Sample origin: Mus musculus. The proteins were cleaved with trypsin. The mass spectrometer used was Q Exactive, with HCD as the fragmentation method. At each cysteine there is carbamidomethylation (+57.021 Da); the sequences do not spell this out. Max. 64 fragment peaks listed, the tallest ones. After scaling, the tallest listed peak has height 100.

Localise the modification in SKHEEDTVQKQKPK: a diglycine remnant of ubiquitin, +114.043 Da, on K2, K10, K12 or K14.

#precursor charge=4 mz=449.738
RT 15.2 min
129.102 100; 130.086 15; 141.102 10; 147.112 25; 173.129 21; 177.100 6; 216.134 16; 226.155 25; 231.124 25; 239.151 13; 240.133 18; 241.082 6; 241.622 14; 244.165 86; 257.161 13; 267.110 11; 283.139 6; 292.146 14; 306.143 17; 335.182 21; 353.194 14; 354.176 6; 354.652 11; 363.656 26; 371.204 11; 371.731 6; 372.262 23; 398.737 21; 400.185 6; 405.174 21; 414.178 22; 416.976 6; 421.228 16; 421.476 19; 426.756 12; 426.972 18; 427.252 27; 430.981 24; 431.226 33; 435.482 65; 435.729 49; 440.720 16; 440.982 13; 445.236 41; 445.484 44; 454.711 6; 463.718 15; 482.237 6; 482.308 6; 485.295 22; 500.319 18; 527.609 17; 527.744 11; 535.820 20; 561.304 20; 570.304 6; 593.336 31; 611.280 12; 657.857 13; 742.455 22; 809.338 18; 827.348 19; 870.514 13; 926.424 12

SKHEEDTVQK(+114.04)QKPK, with K10 as the site. It is K10, and not K12, that fits y3 at 372.262 and y4 at 500.319. y1 at 147.112, y2 at 244.165 and y3 at 372.262 can be explained by K10 but not by K14. K10, not K2, is consistent with b6++ at 363.656, y7++ at 485.295 and y9++ at 593.336.

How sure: 99%
Peaks accounted for:
129.102	y1-H2O
130.086	y1-NH3
147.112	y1
177.100	b3++
216.134	b2
226.155	y2-H2O
241.622	b4++
244.165	y2
257.161	internal QK
267.110	internal HE
306.143	b5++
335.182	b3-H2O
353.194	b3
354.652	b6-H2O++
363.656	b6++
371.204	internal QK(+114.04)
371.731	y5++
372.262	y3
405.174	b7-H2O++
414.178	b7++
427.252	y6-NH3++
445.236	p-H2O++++
445.484	p-NH3++++
454.711	b8-H2O++
463.718	b8++
482.237	b4
482.308	y4-H2O
485.295	y7++
500.319	y4
527.609	y12+++
527.744	b9++
535.820	y8++
570.304	y13+++
593.336	y9++
611.280	b5
657.857	y10++
742.455	y5
809.338	b7-H2O
827.348	b7
870.514	y6
926.424	b8